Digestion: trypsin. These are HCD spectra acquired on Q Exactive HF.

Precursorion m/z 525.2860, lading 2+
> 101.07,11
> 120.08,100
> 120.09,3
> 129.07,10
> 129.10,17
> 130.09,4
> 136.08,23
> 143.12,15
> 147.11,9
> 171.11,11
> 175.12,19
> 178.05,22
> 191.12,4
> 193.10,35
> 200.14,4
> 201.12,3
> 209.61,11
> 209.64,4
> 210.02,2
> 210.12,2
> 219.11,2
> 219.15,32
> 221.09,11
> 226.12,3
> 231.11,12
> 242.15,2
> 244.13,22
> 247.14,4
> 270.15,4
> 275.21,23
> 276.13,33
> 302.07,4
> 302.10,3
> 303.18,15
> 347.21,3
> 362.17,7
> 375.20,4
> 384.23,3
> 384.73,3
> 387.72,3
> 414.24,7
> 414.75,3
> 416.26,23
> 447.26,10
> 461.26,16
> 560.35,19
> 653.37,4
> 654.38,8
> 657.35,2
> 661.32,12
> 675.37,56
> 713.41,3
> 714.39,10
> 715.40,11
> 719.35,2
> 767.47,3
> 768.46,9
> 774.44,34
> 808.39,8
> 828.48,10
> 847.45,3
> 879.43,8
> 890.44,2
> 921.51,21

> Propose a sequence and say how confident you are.
GAFVDLGDKK - 99%

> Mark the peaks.
101.07 a2, 120.08 imm(F), 129.07 b2, 129.10 y1-18, 130.09 y1-17, 143.12 LG-28 internal, 147.11 y1, 171.11 LG internal, 191.12 AF-28 internal, 219.11 AF internal, 219.15 FV-28 internal, 244.13 DK internal, 247.14 FV internal, 275.21 y2, 276.13 b3, 347.21 a4, 362.17 FVD internal, 375.20 b4, 387.72 y7^2, 447.26 y4, 461.26 y8^2, 560.35 y5, 675.37 y6, 774.44 y7, 921.51 y8